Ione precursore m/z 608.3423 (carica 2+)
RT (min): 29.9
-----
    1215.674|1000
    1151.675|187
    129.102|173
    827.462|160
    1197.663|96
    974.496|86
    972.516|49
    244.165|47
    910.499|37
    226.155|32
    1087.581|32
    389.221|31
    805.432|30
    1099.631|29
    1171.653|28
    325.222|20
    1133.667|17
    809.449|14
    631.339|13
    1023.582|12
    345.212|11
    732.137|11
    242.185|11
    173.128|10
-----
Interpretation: KLM[Oxidation]PVSAQTPK
How sure: 99%
PTMs: oxidation on M3; Elemental formula: C53H94N14O16S; Monoisotopic mass: 1214.6693 Da; Error: +0.6 ppm; Intensity explained: 81%; Cleavages seen: 6 of 10; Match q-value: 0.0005; Protein match: M-phase phosphoprotein 8 (MPHOSPH8, Q99549); Protein positions: 377-387; Neutral mass: 1214.670 Da; Residues whose order the peaks leave open: P4-V5, S6-Q8, P10-K11
Fragment annotation: 129.102 [y1-H2O], 226.155 [y2-H2O], 242.185 [b2], 244.165 [y2], 325.222 [b3-CH4SO], 345.212 [y3], 389.221 [b3], 631.339 [y6], 809.449 [y8-H2O], 827.462 [y8], 910.499 [y9-CH4SO], 972.516 [b9], 974.496 [y9], 1023.582 [y10-CH4SO], 1087.581 [y10], 1215.674 [prec]

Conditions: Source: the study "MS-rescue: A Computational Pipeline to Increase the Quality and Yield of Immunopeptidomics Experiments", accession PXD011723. The sample derives from Homo sapiens. Recorded for this sample: strain: Jurkat; material: cells; health: T-cell acute lymphoblastic leukemia; treatment: lysis with Triton X-100; dose: 0.113% (w/v); detergent concentration: high relative to critical micelle concentration; extract: HLA class I immunoprecipitation (W6/32); fraction: pooled odd fractions. Which protease was used? None; the peptides were measured undigested. The peptides were measured on Orbitrap Fusion Lumos.